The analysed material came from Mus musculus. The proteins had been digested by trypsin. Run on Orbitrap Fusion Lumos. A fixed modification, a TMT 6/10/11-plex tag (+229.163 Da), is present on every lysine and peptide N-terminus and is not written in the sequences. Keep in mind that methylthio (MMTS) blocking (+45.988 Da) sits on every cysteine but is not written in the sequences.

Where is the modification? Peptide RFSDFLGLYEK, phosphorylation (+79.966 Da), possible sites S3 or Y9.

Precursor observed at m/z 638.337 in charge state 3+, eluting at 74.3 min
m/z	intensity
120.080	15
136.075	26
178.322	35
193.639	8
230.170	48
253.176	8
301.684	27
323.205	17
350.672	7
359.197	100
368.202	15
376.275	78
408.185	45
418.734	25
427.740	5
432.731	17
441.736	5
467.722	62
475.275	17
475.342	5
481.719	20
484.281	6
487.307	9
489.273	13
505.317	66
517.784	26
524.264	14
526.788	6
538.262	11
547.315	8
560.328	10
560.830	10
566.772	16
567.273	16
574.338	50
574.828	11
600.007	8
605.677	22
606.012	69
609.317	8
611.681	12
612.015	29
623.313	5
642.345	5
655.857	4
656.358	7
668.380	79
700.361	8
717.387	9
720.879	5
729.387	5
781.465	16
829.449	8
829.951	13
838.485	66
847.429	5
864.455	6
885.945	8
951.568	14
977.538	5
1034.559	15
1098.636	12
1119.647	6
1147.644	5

The modification is assigned to S3: RFS(ph)DFLGLYEK. b4^2 at 408.185, y3 at 668.380 and y5 at 838.485 can be matched with the modification on S3, but not with it on Y9.

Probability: 0.99
Peak identities: 376.28 = y1, 505.32 = y2, 668.38 = y3, 781.47 = y4, 838.49 = y5, 951.57 = y6, 1098.64 = y7, 193.64 = b1^2, 350.67 = b3^2, 408.19 = b4^2, 481.72 = b5^2, 538.26 = b6^2, 566.77 = b7^2, 623.31 = b8^2, 487.31 = y2-H2O, 301.68 = b3-H3PO4^2, 717.39 = b4-H3PO4, 359.20 = b4-H3PO4^2, 864.46 = b5-H3PO4, 432.73 = b5-H3PO4^2, 977.54 = b6-H3PO4, 489.27 = b6-H3PO4^2, 1034.56 = b7-H3PO4, 517.78 = b7-H3PO4^2, 1147.64 = b8-H3PO4, 655.86 = b9-H3PO4^2, 605.68 = precursor-H3PO4^3, 120.08 = immonium F, 136.08 = immonium Y, 230.17 = whole tag, 567.27 = b7^2+i